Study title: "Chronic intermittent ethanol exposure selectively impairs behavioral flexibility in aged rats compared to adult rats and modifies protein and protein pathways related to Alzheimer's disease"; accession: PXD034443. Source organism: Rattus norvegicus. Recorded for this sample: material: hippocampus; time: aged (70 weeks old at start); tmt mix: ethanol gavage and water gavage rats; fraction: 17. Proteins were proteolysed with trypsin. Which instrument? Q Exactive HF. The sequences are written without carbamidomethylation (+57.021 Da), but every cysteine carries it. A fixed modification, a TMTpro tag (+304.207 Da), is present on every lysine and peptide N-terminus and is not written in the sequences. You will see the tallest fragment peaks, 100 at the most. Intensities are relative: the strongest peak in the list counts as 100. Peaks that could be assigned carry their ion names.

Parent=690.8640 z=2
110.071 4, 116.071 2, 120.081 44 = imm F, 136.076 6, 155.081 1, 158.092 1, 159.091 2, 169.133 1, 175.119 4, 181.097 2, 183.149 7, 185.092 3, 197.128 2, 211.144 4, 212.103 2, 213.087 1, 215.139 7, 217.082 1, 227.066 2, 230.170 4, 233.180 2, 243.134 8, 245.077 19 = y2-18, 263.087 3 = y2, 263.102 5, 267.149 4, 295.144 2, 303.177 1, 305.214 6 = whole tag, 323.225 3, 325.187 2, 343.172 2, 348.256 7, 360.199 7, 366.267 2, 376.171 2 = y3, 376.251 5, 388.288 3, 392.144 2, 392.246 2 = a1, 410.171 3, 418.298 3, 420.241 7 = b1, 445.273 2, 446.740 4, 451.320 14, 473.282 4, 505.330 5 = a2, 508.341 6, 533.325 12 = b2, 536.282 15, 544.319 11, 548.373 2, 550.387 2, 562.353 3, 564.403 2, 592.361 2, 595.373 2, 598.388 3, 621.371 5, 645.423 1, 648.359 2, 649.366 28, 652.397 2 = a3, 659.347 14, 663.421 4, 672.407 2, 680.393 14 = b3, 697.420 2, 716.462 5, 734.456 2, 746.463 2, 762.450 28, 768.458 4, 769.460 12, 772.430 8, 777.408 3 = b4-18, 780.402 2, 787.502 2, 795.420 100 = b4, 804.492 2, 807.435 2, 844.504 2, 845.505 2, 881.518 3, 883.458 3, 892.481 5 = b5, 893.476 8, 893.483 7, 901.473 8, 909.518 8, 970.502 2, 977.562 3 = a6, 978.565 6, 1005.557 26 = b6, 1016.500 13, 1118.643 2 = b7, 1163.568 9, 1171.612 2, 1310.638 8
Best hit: DLFDPIIED
Probability: 99%
Formula: C57[13C]7H98N10[15N]2O21 | Explained intensity: 39% | Backbone bonds with an ion: 7 of 8 | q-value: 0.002 | Cleavage: one end was not made by the enzyme | Order not shown by the fragments: E8-D9